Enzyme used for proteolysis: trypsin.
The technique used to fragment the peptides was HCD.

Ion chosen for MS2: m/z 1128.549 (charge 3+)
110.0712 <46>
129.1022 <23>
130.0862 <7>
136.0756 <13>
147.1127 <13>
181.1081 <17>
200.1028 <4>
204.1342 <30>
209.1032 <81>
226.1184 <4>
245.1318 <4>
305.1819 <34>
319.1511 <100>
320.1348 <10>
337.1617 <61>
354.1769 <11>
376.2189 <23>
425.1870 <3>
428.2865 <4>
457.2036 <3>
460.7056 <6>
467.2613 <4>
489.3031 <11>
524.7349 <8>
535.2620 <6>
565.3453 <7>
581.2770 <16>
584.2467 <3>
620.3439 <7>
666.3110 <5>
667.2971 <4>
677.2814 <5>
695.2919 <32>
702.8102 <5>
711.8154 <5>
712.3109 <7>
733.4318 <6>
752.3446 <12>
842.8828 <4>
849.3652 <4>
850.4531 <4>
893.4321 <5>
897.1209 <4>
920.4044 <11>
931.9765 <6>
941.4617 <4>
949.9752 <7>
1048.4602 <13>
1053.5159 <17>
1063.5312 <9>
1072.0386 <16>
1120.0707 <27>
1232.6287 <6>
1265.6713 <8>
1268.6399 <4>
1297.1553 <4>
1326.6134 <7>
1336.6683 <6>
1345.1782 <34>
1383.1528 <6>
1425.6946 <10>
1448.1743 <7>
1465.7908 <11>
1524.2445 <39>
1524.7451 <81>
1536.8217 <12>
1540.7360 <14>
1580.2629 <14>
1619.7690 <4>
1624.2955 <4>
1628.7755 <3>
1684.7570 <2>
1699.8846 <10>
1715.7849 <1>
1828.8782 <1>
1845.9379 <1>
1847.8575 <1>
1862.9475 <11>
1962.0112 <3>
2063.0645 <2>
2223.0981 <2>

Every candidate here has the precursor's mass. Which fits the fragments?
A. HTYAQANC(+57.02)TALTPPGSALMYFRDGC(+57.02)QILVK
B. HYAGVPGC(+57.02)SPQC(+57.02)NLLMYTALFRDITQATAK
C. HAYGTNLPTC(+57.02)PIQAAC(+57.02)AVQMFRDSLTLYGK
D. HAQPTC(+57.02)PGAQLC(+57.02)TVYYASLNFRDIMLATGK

Result: D, HAQPTC(+57.02)PGAQLC(+57.02)TVYYASLNFRDIMLATGK. b and y ions with a match: 1 for A, 3 for B, 4 for C and 35 for D.

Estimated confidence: 99%
What each peak is:
* 147.1127 = y1+
* 204.1342 = y2+
* 305.1819 = y3+
* 376.2189 = y4+
* 489.3031 = y5+
* 620.3439 = y6+
* 733.4318 = y7+
* 1265.6713 = y11+
* 1465.7908 = y13+
* 1536.8217 = y14+
* 1699.8846 = y15+
* 850.4531 = y15++
* 1862.9475 = y16+
* 931.9765 = y16++
* 1962.0112 = y17+
* 2063.0645 = y18+
* 2223.0981 = y19+
* 1232.6287 = y21++
* 1345.1782 = y24++
* 1524.2445 = y27++
* 209.1032 = b2+
* 337.1617 = b3+
* 535.2620 = b5+
* 695.2919 = b6+
* 849.3652 = b8+
* 425.1870 = b8++
* 920.4044 = b9+
* 460.7056 = b9++
* 1048.4602 = b10+
* 524.7349 = b10++
* 581.2770 = b11++
* 711.8154 = b13++
* 1684.7570 = b15+
* 842.8828 = b15++
* 1448.1743 = b25++
* 129.1022 = y1-H2O+
* 130.0862 = y1-NH3+
* 1336.6683 = y24-NH3++
* 319.1511 = b3-H2O+
* 320.1348 = b3-NH3+
* 677.2814 = b6-H2O+
* 702.8102 = b13-H2O++
* 752.3446 = b14-H2O++
* 181.1081 = a2+
* 667.2971 = a6+
* 200.1028 = int(AQ)
* 226.1184 = int(QP)
* 245.1318 = int(IM)
* 354.1769 = int(PGAQ)
* 467.2613 = int(PGAQL)
* 584.2467 = int(PTC(+57.02)PGA)
* 110.0712 = Imm-H
* 136.0756 = Imm-Y
* 712.3109 = b13++ 13C
* 1524.7451 = y27++ 13C